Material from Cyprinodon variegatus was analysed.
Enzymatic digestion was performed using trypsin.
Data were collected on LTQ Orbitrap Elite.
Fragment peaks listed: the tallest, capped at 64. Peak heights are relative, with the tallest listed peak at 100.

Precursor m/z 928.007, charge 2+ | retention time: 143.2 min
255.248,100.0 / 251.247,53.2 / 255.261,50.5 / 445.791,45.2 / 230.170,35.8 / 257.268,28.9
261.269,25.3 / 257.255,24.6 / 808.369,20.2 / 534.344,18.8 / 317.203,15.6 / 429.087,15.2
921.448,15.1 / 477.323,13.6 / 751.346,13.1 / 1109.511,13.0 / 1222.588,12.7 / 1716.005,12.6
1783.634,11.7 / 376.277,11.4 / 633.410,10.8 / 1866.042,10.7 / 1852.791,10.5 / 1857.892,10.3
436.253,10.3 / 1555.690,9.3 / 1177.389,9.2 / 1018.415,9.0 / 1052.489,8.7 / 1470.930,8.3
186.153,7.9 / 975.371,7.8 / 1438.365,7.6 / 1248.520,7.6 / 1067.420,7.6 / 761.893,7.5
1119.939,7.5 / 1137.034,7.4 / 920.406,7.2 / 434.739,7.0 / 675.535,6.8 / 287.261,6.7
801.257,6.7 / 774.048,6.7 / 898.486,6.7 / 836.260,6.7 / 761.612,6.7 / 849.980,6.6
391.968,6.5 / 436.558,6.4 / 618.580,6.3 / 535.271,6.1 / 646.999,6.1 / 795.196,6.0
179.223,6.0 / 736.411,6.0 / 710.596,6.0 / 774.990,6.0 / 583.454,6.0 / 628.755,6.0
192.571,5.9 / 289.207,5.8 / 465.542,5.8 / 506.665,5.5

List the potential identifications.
{"(tmt)-SMSTDGLMGLVGTK(tmt)": "almost certain, 99%"}

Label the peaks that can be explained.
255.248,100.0 [unknown] / 251.247,53.2 [unknown] / 255.261,50.5 [unknown] / 445.791,45.2 [unknown] / 230.170,35.8 [intact tag] / 257.268,28.9 [unknown]
261.269,25.3 [unknown] / 257.255,24.6 [unknown] / 808.369,20.2 [b(6)] / 534.344,18.8 [y(3)] / 317.203,15.6 [b(1)] / 429.087,15.2 [unknown]
921.448,15.1 [b(7)] / 477.323,13.6 [y(2)] / 751.346,13.1 [b(5)] / 1109.511,13.0 [b(9)] / 1222.588,12.7 [b(10)] / 1716.005,12.6 [unknown]
1783.634,11.7 [unknown] / 376.277,11.4 [y(1)] / 633.410,10.8 [y(4)] / 1866.042,10.7 [unknown] / 1852.791,10.5 [unknown] / 1857.892,10.3 [unknown]
436.253,10.3 [unknown] / 1555.690,9.3 [unknown] / 1177.389,9.2 [unknown] / 1018.415,9.0 [unknown] / 1052.489,8.7 [b(8)] / 1470.930,8.3 [unknown]
186.153,7.9 [unknown] / 975.371,7.8 [unknown] / 1438.365,7.6 [unknown] / 1248.520,7.6 [unknown] / 1067.420,7.6 [unknown] / 761.893,7.5 [unknown]
1119.939,7.5 [unknown] / 1137.034,7.4 [unknown] / 920.406,7.2 [unknown] / 434.739,7.0 [unknown] / 675.535,6.8 [unknown] / 287.261,6.7 [unknown]
801.257,6.7 [unknown] / 774.048,6.7 [unknown] / 898.486,6.7 [unknown] / 836.260,6.7 [unknown] / 761.612,6.7 [unknown] / 849.980,6.6 [unknown]
391.968,6.5 [unknown] / 436.558,6.4 [unknown] / 618.580,6.3 [unknown] / 535.271,6.1 [b(3)] / 646.999,6.1 [unknown] / 795.196,6.0 [unknown]
179.223,6.0 [unknown] / 736.411,6.0 [unknown] / 710.596,6.0 [unknown] / 774.990,6.0 [unknown] / 583.454,6.0 [unknown] / 628.755,6.0 [unknown]
192.571,5.9 [unknown] / 289.207,5.8 [a(1)] / 465.542,5.8 [unknown] / 506.665,5.5 [unknown]

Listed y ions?
y1, y2, y3 and y4.

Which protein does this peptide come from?
Citrate synthase (A0A3Q2GG68), residues 454 to 467.